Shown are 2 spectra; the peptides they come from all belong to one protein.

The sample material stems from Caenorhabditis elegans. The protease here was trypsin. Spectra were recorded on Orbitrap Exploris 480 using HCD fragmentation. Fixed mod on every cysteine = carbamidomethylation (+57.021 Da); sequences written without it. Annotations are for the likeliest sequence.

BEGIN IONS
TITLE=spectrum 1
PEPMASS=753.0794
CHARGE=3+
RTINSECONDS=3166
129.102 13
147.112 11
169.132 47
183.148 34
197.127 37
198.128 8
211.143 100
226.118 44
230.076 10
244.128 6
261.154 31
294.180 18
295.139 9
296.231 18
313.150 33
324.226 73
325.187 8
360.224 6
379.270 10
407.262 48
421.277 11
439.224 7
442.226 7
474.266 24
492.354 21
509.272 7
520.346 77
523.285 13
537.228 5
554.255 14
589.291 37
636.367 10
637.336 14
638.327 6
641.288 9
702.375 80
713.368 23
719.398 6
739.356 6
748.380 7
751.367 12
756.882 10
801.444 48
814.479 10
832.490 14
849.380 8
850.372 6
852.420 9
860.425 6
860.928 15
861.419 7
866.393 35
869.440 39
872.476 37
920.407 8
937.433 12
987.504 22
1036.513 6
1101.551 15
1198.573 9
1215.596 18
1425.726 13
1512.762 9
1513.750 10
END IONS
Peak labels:
147.11: y1 +K
261.15: y2 +N
360.22: y3 +V
474.27: y4 +N
589.29: y5 +D
702.38: y6 +I
801.44: y7 +V
872.48: y8 +A
987.50: y9 +D
1101.55: y10 +N
1215.60: y11 +N
1425.73: y13 +PL
713.37: y13++
1512.76: y14 +S
756.88: y14++
869.44: y16++ +PQ
197.13: b2 +PV
294.18: b3 +P
407.26: b4 +L
520.35: b5 +I
832.49: b8 +PQS
129.10: y1-H2O
244.13: y2-NH3
1198.57: y11-NH3
860.43: y16-H2O++
860.93: y16-NH3++
814.48: b8-H2O
169.13: a2
379.27: a4
492.35: a5
183.15: int PL-CO
211.14: int PL
226.12: int PQ
230.08: int ND
295.14: int PQS-H2O
313.15: int PQS
324.23: int PLI
325.19: int PLN
421.28: int PLIP
442.23: int VIDN
523.29: int PQSPL
554.26: int PLNND
636.37: int PLIPQS
Proposed peptides:
  PVPLIPQSPLNNDAVIDNVNK - 99%

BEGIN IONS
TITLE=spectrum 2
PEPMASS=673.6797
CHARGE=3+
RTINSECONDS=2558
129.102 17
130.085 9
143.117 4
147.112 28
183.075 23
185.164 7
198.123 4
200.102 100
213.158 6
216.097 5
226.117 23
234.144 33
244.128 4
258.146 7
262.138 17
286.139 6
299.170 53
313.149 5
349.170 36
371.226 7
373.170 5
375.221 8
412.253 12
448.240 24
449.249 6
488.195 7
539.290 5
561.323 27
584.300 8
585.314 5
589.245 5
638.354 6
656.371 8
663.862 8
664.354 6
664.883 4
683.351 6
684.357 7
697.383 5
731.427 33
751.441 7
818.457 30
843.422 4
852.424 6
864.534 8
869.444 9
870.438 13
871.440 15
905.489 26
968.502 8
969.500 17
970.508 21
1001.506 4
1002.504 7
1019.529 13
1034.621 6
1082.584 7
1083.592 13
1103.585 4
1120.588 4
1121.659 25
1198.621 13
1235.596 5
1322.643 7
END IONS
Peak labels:
147.11: y1 +K
234.14: y2 +S
349.17: y3 +D
448.24: y4 +V
561.32: y5 +L
731.43: y7 +GL
818.46: y8 +S
905.49: y9 +S
1019.53: y10 +N
1120.59: y11 +T
1235.60: y12 +D
1322.64: y13 +S
200.10: b2 +AQ
299.17: b3 +V
412.25: b4 +L
584.30: b6 +N[+0.9840]G
697.38: b7 +L
129.10: y1-H2O
130.09: y1-NH3
1002.50: y10-NH3
852.42: y17-NH3++
183.08: b2-NH3
185.16: int VL-CO
213.16: int VL
216.10: int TN
258.15: int GLS
286.14: int LN[+0.9840]G
371.23: int SGLL
373.17: int N[+0.9840]GLS
Proposed peptides:
  AQVLN[+0.9840]GLSDTNSSGLLVDSK - 95%

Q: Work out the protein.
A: Guanyl-specific ribonuclease pgl-1 (pgl-1, Q9TZQ3).

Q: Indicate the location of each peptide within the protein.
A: PVPLIPQSPLNNDAVIDNVNK (366-386), AQVLNGLSDTNSSGLLVDSK (491-510).

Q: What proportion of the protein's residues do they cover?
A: Coverage: 41 of 730 residues, 6%.